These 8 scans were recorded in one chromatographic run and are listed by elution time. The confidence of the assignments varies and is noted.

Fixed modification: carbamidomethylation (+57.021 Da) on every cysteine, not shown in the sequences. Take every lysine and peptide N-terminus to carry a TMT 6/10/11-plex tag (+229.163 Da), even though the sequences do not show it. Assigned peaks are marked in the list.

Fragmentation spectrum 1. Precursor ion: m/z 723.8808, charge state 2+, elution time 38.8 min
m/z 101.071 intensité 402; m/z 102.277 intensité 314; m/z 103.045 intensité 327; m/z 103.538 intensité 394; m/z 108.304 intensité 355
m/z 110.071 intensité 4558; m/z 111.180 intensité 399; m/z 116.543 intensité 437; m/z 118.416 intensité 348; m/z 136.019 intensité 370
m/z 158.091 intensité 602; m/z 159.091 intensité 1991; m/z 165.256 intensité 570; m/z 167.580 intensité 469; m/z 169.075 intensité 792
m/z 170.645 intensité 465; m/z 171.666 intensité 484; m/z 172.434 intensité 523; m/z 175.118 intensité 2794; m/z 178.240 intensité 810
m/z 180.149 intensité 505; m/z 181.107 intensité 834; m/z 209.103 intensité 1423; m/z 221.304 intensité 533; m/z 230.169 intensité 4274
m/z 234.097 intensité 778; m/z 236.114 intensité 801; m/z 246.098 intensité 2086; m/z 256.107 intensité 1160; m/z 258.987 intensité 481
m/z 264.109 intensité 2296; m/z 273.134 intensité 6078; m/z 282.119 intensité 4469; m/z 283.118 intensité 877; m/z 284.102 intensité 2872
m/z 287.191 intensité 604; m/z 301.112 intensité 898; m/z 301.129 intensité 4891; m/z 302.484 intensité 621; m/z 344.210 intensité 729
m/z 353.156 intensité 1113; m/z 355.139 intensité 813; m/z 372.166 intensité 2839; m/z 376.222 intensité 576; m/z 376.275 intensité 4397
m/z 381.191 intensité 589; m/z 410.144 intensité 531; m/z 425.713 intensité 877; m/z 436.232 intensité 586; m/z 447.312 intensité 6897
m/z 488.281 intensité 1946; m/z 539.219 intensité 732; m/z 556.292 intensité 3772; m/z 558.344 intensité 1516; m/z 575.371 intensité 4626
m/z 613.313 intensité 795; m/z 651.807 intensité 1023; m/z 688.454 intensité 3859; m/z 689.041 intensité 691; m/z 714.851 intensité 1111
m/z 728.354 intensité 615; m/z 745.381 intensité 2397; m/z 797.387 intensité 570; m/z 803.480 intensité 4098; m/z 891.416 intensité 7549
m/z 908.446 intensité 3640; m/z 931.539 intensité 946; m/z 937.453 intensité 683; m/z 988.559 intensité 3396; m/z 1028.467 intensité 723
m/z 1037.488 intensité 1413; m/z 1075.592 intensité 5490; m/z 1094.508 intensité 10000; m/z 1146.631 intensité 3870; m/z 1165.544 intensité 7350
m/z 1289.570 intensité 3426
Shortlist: unidentified

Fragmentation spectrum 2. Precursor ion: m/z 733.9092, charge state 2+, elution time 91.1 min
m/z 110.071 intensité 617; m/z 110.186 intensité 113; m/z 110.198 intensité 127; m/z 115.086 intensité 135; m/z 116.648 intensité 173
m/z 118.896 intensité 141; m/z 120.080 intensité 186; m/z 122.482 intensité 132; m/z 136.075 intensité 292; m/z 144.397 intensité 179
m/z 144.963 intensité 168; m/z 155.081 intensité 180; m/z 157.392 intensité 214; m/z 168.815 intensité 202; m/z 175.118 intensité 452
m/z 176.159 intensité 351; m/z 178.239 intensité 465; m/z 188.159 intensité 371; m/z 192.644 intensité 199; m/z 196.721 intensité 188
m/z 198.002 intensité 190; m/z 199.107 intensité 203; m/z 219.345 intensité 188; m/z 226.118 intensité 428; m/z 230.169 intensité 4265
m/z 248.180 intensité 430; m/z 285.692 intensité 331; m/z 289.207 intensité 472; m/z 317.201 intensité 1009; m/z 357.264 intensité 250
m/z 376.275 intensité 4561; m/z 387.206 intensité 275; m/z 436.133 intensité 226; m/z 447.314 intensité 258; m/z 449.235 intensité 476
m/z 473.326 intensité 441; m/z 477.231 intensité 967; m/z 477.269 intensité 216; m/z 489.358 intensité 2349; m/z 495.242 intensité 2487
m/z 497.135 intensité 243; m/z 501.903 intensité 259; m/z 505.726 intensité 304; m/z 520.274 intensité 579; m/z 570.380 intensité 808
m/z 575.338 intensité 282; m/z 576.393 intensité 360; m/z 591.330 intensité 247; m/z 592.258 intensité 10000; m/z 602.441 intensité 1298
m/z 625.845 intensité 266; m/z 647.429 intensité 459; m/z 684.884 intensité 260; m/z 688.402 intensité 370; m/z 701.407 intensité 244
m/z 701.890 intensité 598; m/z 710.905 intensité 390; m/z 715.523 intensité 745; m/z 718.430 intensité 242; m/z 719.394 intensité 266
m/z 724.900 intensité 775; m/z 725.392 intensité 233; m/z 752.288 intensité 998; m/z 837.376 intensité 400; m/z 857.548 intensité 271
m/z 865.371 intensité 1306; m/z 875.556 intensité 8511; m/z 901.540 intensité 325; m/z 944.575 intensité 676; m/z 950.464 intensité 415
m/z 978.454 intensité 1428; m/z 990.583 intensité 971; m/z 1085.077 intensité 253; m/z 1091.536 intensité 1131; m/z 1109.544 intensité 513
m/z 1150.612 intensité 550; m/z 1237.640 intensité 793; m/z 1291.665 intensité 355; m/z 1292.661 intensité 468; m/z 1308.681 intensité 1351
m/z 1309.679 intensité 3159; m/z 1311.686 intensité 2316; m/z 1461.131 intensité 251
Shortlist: unassigned

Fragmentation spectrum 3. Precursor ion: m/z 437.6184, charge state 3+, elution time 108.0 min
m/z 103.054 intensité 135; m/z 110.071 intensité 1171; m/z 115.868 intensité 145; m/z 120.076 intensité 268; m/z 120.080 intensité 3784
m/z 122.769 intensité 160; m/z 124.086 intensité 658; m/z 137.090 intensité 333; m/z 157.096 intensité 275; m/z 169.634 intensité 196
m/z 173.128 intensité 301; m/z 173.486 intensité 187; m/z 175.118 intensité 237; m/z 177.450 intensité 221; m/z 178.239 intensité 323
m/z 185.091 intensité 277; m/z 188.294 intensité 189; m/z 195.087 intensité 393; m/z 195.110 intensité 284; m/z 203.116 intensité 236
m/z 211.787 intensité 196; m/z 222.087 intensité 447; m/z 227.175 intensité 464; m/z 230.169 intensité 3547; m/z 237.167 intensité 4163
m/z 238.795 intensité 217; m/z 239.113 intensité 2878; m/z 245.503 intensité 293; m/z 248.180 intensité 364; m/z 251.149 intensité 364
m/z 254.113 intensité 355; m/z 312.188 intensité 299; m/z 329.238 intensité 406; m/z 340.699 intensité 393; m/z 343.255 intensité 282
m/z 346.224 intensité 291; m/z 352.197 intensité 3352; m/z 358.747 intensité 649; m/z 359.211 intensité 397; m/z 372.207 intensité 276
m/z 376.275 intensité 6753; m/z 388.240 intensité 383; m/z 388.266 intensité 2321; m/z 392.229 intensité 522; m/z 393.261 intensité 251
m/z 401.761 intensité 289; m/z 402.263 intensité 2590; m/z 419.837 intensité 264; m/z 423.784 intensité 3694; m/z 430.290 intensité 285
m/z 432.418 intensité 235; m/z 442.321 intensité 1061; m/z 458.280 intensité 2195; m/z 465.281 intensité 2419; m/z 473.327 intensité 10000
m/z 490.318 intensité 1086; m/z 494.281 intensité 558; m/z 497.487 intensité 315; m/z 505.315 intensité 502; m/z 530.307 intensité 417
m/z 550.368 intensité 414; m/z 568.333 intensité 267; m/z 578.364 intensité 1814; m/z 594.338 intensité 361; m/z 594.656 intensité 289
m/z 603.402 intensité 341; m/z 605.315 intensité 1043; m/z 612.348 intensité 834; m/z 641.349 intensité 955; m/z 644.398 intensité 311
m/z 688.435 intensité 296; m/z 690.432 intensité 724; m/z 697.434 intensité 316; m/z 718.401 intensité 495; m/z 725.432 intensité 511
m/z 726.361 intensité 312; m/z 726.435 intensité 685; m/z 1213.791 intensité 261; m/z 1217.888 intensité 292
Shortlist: unassigned

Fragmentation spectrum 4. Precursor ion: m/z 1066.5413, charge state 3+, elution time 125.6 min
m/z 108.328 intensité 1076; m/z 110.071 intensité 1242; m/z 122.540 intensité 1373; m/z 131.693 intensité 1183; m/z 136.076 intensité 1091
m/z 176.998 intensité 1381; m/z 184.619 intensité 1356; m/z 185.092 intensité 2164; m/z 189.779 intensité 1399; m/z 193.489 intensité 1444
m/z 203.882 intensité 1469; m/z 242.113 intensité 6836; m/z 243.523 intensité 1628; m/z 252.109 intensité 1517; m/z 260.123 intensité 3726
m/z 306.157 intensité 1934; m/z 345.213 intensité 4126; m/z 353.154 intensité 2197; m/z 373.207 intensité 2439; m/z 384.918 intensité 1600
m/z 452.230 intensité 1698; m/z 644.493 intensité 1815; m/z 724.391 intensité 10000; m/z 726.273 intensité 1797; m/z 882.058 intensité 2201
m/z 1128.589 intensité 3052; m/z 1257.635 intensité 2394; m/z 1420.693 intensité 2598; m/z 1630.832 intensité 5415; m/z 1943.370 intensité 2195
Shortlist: not identified

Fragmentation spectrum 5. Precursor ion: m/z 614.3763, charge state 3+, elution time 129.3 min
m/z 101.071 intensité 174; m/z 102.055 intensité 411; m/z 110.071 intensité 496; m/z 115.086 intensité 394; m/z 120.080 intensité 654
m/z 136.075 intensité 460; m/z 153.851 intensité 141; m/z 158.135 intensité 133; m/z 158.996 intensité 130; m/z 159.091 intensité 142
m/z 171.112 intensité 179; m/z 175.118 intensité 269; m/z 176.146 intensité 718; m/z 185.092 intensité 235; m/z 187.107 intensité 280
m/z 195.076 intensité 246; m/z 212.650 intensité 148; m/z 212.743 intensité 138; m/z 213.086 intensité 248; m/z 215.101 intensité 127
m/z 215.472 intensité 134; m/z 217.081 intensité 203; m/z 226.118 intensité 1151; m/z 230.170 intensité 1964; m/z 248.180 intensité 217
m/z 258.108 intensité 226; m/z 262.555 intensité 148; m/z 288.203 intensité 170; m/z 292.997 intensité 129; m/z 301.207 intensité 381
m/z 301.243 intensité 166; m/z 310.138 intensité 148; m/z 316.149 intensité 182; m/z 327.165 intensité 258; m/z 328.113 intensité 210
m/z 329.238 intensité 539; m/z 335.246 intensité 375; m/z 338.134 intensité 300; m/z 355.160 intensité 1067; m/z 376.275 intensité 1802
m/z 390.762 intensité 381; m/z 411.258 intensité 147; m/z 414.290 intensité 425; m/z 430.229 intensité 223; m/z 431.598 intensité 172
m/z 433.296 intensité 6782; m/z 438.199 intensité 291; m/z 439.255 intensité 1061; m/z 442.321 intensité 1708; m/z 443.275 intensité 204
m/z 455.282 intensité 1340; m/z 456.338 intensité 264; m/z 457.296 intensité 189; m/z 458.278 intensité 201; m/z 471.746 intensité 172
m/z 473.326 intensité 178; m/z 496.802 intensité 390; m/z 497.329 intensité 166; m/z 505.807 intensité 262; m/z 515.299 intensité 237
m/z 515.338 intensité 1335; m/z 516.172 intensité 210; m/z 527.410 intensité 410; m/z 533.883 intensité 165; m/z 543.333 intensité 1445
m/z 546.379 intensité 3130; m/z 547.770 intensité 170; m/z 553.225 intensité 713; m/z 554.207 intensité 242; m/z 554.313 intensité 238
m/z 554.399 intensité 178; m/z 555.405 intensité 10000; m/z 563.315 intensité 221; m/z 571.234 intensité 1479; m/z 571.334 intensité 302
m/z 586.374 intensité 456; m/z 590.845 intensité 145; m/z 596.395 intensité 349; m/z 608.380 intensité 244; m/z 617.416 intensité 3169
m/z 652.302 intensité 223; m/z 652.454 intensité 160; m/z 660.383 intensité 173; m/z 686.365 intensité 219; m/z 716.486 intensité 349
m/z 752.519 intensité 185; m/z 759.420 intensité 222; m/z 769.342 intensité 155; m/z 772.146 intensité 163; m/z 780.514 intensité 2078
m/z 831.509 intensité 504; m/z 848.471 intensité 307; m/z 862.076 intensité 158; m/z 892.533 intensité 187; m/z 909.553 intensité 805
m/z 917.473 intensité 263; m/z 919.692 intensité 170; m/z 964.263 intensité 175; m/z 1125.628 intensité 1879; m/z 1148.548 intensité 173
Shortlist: no peptide assigned

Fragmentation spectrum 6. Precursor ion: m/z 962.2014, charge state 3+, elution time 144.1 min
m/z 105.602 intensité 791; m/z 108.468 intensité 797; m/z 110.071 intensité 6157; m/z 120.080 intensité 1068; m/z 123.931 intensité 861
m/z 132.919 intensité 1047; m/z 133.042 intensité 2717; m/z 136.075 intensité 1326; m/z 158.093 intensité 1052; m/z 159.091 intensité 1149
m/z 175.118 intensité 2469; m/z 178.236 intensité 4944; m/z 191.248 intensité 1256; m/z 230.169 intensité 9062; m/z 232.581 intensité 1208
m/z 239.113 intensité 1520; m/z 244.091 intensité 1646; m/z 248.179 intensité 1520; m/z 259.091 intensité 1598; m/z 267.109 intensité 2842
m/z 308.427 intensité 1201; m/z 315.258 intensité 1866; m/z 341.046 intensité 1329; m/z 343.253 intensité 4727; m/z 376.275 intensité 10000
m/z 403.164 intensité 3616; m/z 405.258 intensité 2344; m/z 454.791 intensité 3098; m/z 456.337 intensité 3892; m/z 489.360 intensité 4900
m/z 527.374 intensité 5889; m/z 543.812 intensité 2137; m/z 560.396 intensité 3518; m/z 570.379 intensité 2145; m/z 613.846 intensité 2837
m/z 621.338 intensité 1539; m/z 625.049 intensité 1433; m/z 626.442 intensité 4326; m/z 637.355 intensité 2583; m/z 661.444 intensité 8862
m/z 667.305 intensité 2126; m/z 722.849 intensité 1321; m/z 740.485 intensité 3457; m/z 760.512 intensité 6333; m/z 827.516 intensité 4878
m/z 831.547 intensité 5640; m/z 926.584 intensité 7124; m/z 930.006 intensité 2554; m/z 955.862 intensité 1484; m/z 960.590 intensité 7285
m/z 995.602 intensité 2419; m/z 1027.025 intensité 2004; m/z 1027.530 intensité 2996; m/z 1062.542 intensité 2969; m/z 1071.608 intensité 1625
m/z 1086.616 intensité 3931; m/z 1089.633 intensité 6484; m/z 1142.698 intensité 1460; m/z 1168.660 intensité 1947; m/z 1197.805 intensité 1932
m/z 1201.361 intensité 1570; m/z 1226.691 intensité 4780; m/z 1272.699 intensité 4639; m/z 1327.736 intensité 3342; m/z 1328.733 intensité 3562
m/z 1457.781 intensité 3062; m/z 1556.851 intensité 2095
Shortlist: none found

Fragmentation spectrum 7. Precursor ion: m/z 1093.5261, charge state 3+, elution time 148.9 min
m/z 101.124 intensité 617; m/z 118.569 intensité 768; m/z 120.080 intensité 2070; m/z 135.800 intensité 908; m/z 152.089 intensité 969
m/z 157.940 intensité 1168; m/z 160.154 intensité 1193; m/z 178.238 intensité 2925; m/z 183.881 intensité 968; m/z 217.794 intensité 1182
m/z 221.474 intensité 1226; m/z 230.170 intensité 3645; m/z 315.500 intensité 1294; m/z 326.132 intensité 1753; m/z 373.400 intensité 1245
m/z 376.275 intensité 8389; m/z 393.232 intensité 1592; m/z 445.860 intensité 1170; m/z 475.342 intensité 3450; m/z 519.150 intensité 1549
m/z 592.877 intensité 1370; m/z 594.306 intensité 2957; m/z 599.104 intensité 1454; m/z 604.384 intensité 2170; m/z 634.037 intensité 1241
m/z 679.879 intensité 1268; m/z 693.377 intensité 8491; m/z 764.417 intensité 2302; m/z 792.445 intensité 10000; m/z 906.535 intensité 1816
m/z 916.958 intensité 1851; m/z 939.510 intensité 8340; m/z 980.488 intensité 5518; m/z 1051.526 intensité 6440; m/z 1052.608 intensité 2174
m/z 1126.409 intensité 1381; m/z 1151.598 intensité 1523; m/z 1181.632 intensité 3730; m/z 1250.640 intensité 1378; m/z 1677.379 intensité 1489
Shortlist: unassigned

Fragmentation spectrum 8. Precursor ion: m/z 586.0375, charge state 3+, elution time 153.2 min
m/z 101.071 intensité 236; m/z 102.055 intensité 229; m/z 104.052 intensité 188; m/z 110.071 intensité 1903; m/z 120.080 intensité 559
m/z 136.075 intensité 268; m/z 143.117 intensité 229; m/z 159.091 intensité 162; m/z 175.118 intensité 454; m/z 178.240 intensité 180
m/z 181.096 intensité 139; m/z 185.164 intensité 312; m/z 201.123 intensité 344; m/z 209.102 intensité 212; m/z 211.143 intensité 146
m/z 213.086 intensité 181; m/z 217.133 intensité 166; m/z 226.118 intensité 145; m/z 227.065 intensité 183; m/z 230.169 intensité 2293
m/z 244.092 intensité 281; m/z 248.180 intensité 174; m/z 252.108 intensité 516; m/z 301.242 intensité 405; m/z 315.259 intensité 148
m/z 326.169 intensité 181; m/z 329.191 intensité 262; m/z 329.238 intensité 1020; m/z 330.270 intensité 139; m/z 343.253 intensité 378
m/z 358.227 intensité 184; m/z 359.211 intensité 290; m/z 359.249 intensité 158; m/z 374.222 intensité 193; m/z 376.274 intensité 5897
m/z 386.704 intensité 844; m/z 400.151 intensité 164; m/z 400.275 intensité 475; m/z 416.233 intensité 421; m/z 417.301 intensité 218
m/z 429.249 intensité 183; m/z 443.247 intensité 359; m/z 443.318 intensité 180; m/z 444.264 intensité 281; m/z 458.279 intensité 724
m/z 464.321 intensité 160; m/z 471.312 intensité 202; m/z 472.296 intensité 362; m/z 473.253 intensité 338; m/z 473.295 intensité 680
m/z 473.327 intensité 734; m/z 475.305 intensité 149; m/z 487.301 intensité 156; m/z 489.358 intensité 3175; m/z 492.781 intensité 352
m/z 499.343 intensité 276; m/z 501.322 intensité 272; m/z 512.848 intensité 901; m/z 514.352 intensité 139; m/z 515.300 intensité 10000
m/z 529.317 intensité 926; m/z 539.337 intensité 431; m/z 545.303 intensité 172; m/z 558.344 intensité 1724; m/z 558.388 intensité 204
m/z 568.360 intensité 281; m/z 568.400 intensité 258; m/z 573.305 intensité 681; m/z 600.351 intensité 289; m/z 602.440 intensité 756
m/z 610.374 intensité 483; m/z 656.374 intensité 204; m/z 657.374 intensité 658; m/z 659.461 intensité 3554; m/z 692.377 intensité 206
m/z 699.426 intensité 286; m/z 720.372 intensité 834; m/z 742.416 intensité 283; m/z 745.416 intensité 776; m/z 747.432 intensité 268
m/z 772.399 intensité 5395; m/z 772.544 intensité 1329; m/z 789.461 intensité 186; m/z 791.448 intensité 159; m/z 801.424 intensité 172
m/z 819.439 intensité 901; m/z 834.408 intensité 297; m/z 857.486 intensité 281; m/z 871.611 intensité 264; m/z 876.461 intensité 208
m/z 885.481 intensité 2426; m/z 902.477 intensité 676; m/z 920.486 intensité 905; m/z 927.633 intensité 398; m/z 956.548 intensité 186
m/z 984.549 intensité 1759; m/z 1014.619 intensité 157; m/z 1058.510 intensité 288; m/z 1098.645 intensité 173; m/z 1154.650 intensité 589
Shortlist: no confident match

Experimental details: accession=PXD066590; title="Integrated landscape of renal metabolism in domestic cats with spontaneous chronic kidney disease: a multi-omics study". The sample under study is from Felis catus. Digestion of the proteins employed trypsin. Data were collected on Orbitrap Fusion Lumos.